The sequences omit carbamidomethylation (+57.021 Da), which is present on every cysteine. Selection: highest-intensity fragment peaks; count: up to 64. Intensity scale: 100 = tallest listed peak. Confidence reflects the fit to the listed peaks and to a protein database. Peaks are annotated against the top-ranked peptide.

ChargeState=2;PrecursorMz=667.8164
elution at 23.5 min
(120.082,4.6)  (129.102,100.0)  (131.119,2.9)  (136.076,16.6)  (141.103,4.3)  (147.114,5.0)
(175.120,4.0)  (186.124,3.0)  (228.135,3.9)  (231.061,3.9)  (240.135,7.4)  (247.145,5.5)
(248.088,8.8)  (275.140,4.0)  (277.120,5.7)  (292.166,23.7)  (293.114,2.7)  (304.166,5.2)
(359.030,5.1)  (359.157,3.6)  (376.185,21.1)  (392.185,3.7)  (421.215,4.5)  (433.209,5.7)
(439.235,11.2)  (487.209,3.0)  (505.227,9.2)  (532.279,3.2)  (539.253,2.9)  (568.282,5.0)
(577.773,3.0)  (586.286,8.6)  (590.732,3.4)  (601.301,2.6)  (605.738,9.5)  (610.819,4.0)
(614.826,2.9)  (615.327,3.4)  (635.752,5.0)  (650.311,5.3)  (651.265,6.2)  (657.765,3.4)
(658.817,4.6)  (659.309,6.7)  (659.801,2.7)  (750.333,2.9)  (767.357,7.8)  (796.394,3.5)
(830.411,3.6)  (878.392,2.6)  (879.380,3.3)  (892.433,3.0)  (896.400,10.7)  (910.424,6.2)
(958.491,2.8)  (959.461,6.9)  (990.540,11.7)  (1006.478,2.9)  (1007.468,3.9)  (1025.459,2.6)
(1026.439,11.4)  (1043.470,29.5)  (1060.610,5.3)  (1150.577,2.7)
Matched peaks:
| m/z | ion |
|---|---|
| 248.088 | y2 |
| 376.185 | y3 |
| 505.227 | y4 |
| 767.357 | y6 |
| 896.400 | y7 |
| 1043.470 | y8 |
| 586.286 | y9 2+ |
| 292.166 | b2 |
| 439.235 | b3 |
| 568.282 | b4 |
| 830.411 | b6 |
| 959.461 | b7 |
| 601.301 | b9 2+ |
| 231.061 | y2-NH3 |
| 359.157 | y3-NH3 |
| 651.265 | y5-NH3 |
| 750.333 | y6-NH3 |
| 878.392 | y7-H2O |
| 879.380 | y7-NH3 |
| 1025.459 | y8-H2O |
| 1026.439 | y8-NH3 |
| 577.773 | y9-NH3 2+ |
| 275.140 | b2-NH3 |
| 658.817 | precursor-H2O 2+ |
| 659.309 | precursor-NH3 2+ |
| 277.120 | internal-FE |
| 293.114 | internal-YE |
| 392.185 | internal-EVY |
| 539.253 | internal-FEVY |
| 120.082 | immonium F |
| 136.076 | immonium Y |
Shortlist:
- YKFEVYEKND [99%]
Modifications: none
Chemical formula: C62H87N13O20
Theoretical neutral mass: 1333.6190 Da
Error: -0.6 ppm
Cleavages seen: 8 of 9
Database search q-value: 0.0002
Protein: Dihydrofolate reductase (DHFR, P00374)
Position in protein: 178-187
Precursor neutral mass: 1333.618 Da
Order not shown by the fragments: V5-Y6

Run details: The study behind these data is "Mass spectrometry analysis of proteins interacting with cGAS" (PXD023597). The sample is from Homo sapiens. The study looks for proteins that associate with the DNA sensor cGAS. HEK293A cells expressing SFB-tagged cGAS or an empty vector, infected with HSV-1 or mock-infected, were used for S-protein pull-down followed by mass spectrometry. PCBP2 was then followed up as a negative regulator of cGAS activity. Sample conditions: strain: HEK293A; material: cell lysate immunoprecipitate; extract: S-protein agarose pull-down, SDS-PAGE gel slices, trypsin digest. Enzyme: trypsin. How were the spectra acquired? On LTQ Orbitrap Elite, using HCD.